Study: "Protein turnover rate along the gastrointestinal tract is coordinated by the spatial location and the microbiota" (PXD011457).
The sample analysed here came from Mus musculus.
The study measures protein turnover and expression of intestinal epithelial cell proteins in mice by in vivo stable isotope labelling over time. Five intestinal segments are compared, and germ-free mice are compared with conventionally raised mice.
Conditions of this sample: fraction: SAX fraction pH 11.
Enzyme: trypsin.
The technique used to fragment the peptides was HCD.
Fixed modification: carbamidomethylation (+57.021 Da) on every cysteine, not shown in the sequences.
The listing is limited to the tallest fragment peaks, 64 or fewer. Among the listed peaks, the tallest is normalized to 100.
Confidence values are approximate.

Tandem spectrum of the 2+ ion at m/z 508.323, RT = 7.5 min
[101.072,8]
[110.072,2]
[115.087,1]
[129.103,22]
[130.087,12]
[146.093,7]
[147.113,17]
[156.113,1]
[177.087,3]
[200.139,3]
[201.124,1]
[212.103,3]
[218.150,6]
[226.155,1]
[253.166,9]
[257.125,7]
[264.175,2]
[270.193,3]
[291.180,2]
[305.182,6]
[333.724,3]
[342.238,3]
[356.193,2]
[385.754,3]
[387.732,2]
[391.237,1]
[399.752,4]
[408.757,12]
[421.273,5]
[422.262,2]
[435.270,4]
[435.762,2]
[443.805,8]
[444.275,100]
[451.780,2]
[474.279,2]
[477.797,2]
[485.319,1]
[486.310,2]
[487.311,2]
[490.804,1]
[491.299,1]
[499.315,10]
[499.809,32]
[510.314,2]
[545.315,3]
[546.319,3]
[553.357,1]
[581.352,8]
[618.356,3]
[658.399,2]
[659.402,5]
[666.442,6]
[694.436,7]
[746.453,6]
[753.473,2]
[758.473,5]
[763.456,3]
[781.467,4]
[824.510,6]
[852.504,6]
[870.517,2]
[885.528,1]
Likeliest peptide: IRTRAISAK
Reliability: firm, 99%
Calculated mass: 1014.6298 Da
Share of listed intensity explained: 42%
Backbone bonds with an ion: 6 of 8
Protein: ATP-dependent RNA helicase A (Dhx9, O70133)
Organism: Mus musculus
Residues whose order the peaks leave open: T3-R4, A5-I6
Peak identities:
[101.072,8] ?
[110.072,2] ?
[115.087,1] ?
[129.103,22] y(1)-H2O+
[130.087,12] y(1)-NH3+
[146.093,7] ?
[147.113,17] y(1)+
[156.113,1] ?
[177.087,3] ?
[200.139,3] y(2)-H2O+
[201.124,1] y(2)-NH3+
[212.103,3] ?
[218.150,6] y(2)+
[226.155,1] ?
[253.166,9] b(2)-NH3+
[257.125,7] ?
[264.175,2] b(4)++
[270.193,3] b(2)+
[291.180,2] b(5)-NH3++
[305.182,6] y(3)+
[333.724,3] ?
[342.238,3] ?
[356.193,2] ?
[385.754,3] ?
[387.732,2] ?
[391.237,1] b(7)-NH3++
[399.752,4] b(7)++
[408.757,12] ?
[421.273,5] ?
[422.262,2] ?
[435.270,4] b(8)++
[435.762,2] ?
[443.805,8] ?
[444.275,100] ?
[451.780,2] y(8)++
[474.279,2] ?
[477.797,2] ?
[485.319,1] ?
[486.310,2] ?
[487.311,2] ?
[490.804,1] ?
[491.299,1] ?
[499.315,10] prec-H2O++
[499.809,32] prec-NH3++
[510.314,2] b(4)-NH3+
[545.315,3] ?
[546.319,3] ?
[553.357,1] ?
[581.352,8] b(5)-NH3+
[618.356,3] ?
[658.399,2] ?
[659.402,5] ?
[666.442,6] ?
[694.436,7] b(6)-NH3+
[746.453,6] y(7)+
[753.473,2] ?
[758.473,5] ?
[763.456,3] ?
[781.467,4] b(7)-NH3+
[824.510,6] ?
[852.504,6] b(8)-NH3+
[870.517,2] ?
[885.528,1] y(8)-NH3+